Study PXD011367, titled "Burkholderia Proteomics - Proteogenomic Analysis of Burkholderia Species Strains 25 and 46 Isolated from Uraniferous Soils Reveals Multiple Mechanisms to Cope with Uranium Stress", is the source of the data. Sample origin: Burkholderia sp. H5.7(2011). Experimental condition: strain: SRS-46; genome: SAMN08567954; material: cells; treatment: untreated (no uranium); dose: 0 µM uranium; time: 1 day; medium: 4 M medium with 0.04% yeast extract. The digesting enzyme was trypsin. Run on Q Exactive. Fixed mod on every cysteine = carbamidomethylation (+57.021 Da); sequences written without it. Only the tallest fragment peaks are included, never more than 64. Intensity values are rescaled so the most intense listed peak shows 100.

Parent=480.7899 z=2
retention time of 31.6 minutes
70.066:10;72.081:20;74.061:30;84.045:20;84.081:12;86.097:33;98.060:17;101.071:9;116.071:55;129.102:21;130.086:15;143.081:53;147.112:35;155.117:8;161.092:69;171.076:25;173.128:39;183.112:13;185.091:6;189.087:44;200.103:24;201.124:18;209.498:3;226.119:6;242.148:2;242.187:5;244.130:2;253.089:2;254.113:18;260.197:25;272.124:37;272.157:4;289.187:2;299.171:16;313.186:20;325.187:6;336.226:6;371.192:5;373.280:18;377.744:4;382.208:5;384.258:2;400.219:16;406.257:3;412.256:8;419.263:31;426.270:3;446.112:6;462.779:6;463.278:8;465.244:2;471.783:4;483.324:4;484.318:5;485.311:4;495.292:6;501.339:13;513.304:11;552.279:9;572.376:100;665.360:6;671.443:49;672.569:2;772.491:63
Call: STTVAQILK - 99%
PTMs: none | Molecular formula: C42H77N11O14 | Monoisotopic mass: 959.5651 Da | Mass error: +0.1 ppm | Bond coverage: 7 of 8 | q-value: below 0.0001 | Order taken from the database: S1-T2
Assigned peaks:
y5 572.376
a2 161.092
y7 772.491
y6 671.443
b2 189.087
internal-TV-CO 173.128
b3-H2O 272.124
y1 147.112
imm(L/I) 86.097
imm(T) 74.061
b2-H2O 171.076
y2 260.197
internal-AQ 200.103
y1-H2O 129.102
internal-AQI 313.186
imm(V) 72.081
imm(Q-NH3) 84.045
y3 373.280
internal-TV 201.124
internal-TVAQ 400.219
internal-VAQ 299.171
y1-NH3 130.086
y4 501.339
internal-TV-H2O 183.112
imm(K-NH3) 84.081
imm(Q) 101.071
internal-VAQI 412.256
y6 2+ 336.226
b4-H2O 371.192
y2-H2O 242.187
precursor-H2O 2+ 471.783
y7-H2O 2+ 377.744
internal-AQIL 426.270
internal-QI 242.148